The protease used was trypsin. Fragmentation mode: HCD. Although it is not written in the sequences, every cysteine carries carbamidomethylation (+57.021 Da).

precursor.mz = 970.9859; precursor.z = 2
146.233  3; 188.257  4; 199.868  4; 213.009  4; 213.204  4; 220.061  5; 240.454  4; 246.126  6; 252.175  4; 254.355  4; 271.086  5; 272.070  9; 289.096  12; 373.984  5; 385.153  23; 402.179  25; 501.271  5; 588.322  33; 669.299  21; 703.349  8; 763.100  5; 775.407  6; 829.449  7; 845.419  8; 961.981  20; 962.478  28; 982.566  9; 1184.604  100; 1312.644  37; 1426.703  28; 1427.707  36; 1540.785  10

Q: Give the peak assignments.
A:
b2-18: 271.086
b2-17: 272.070
b2: 289.096
b3-17: 385.153
b3: 402.179
y4: 588.322
b6-17: 669.299
y5: 703.349
y7: 845.419
precursor-18(2+): 961.981
precursor-18(2+)+i: 962.478
y10: 1184.604
y13: 1426.703
y13+i: 1427.707

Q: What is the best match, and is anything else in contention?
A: QCLLNGAPELAADWLNR
Probability: 0.99